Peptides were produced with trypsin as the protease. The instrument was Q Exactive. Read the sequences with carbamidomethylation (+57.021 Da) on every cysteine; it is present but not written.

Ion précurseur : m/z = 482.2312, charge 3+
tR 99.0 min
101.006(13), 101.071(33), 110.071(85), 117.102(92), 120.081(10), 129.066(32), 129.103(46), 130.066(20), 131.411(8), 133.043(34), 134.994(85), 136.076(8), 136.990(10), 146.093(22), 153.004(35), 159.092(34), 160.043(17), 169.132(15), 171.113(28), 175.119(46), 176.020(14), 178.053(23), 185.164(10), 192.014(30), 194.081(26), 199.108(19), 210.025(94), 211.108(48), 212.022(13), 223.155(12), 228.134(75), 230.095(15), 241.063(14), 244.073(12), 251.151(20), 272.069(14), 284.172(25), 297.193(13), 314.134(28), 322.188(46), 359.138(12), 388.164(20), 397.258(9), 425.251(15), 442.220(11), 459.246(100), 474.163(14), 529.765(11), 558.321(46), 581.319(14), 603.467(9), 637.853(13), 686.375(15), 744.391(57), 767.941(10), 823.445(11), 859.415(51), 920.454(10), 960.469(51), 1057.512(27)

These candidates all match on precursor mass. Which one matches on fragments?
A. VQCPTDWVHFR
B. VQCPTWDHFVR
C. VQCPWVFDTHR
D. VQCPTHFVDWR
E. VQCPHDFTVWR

Candidate A. Matching the b and y ions to the spectrum gives 10 for A, 7 for B, 5 for C, 6 for D and 5 for E.

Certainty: 99%
Annotation:
| m/z | ion |
|---|---|
| 459.246 | y3 |
| 110.071 | imm. H |
| 228.134 | b2 |
| 744.391 | y5 |
| 960.469 | y7 |
| 859.415 | y6 |
| 211.108 | b2-NH3 |
| 175.119 | y1 |
| 322.188 | y2 |
| 558.321 | y4 |
| 159.092 | imm. W |
| 133.043 | imm. C(cam) |
| 101.071 | imm. Q |
| 171.113 | int. PT-CO |
| 314.134 | int. PTD |
| 1057.512 | y8 |
| 388.164 | b3 |
| 199.108 | int. PT |
| 474.163 | int. CPTD |
| 359.138 | int. CPT |
| 442.220 | y3-NH3 |
| 120.081 | imm. F |